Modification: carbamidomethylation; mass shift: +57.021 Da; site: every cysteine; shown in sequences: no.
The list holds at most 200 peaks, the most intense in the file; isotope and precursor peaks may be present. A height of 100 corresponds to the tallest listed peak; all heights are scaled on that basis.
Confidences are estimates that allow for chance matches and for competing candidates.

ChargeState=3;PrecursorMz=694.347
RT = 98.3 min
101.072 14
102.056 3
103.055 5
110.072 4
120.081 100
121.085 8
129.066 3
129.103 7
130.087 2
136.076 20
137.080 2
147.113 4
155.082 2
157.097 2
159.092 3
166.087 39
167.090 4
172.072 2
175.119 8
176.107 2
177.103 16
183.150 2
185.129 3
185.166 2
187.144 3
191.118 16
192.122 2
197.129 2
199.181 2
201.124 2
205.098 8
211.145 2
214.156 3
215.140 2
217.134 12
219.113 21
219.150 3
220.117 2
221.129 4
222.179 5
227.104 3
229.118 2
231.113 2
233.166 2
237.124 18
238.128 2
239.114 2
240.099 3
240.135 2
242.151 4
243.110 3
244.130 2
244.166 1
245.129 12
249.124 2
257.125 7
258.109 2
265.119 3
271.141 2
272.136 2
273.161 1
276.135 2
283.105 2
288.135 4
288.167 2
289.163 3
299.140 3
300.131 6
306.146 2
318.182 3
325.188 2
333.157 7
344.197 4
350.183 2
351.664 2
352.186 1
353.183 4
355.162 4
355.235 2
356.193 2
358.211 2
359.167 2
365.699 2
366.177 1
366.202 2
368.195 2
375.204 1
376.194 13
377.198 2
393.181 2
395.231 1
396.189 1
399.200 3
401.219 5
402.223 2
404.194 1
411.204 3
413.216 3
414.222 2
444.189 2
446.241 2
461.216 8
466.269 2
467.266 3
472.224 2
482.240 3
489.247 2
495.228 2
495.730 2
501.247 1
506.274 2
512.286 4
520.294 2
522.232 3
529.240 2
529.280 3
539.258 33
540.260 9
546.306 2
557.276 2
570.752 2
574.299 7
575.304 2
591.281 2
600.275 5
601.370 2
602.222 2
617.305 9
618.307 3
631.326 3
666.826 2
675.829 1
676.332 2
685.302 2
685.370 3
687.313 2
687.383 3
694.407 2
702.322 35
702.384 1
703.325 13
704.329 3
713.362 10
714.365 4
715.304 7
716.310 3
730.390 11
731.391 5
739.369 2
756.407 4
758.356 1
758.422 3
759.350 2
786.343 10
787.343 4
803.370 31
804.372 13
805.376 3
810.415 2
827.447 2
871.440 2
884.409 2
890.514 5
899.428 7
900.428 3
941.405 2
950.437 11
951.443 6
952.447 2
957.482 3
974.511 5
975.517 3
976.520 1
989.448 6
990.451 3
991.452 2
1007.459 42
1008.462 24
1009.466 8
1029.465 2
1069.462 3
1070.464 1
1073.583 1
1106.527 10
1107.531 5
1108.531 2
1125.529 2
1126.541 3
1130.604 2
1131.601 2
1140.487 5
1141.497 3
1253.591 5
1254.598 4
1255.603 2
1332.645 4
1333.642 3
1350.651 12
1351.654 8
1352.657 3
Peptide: AFVGNQLPFVGFTYYSNR at M+1, fairly high
Modified residues: none; Elemental formula: C99H138N24O26; Monoisotopic mass: 2079.0214 Da; Neutral mass: 2080.019 Da (M+1 peak); Order taken from the database: A1-F2
Identified fragments: 120.081 is imm F, 1007.459 is y8, 702.322 is y5, 539.258 is y4, 803.370 is y6, 1008.462 is y8 iso1, 219.113 is b2, 136.076 is imm Y, 237.124 is internal-TY-CO, 191.118 is a2, 177.103 is internal-GF-CO, 101.072 is imm Q, 804.372 is y6 iso1, 376.194 is y3, 703.325 is y5 iso1, 245.129 is internal-PF, 217.134 is internal-PF-CO, 1350.651 is y11, 950.437 is y7, 730.390 is b7, 1106.527 is y9, 786.343 is y6-NH3, 713.362 is b7-NH3, 540.260 is y4 iso1, 617.305 is b6, 1351.654 is y11 iso1, 121.085 is imm F iso1, 1009.466 is y8 iso2, 175.119 is y1, 205.098 is internal-GF, 129.103 is internal-VG-CO, 300.131 is internal-GNQ, 989.448 is y8-H2O, 951.443 is y7 iso1, 600.275 is b6-NH3, 1253.591 is y10, 974.511 is b9, 731.391 is b7 iso1, 1107.531 is y9 iso1, 401.219 is internal-PFVG, 288.135 is internal-GFT-H2O, 1254.598 is y10 iso1, 242.151 is internal-QL, 221.129 is internal-FT-CO, 1332.645 is y11-H2O, 344.197 is internal-PFV, 787.343 is y6-NH3 iso1, 714.365 is b7-NH3 iso1, 975.517 is b9 iso1, 318.182 is b3, 618.307 is b6 iso1, 243.110 is internal-NQ, 214.156 is internal-QL-CO, 1333.642 is y11-H2O iso1, 289.163 is y2, 957.482 is b9-NH3, 1352.657 is y11 iso2, 704.329 is y5 iso2, 990.451 is y8-H2O iso1, 413.216 is internal-GNQL, 399.200 is internal-VGNQ, 805.376 is y6 iso2, 265.119 is internal-TY, 522.232 is y4-NH3, 358.211 is internal-LPF, 377.198 is y3 iso1, 238.128 is internal-TY-CO iso1, 306.146 is internal-GFT, 272.136 is y2-NH3, 172.072 is internal-GN, 495.228 is y8-H2O^2, 676.332 is y11^2 iso1, 1130.604 is b11, 489.247 is b5, 137.080 is imm Y iso1, 249.124 is internal-FT, 183.150 is internal-LP-CO, 220.117 is b2 iso1, 192.122 is a2 iso1, 231.113 is internal-FT-H2O, 359.167 is y3-NH3, 211.145 is internal-LP, 472.224 is b5-NH3, 952.447 is y7 iso2, 810.415 is b8-NH3, 827.447 is b8, 351.664 is y5^2, 495.730 is y8-H2O^2 iso1, 356.193 is internal-NQL, 157.097 is internal-VG, 393.181 is y6-H2O^2, 685.302 is y5-NH3, 1255.603 is y10 iso2, 1108.531 is y9 iso2, 271.141 is internal-VGN, 666.826 is y11-H2O^2, 402.223 is internal-PFVG iso1, 991.452 is y8-H2O iso2, 1131.601 is b11 iso1, 375.204 is b4, 675.829 is y11^2, 976.520 is b9 iso2, 1073.583 is b10

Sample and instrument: Sample from Homo sapiens. Recorded for this sample: material: bladder tissue; method: LC-MS/MS, Q Exactive HF. Enzyme: trypsin. The data were collected using HCD fragmentation.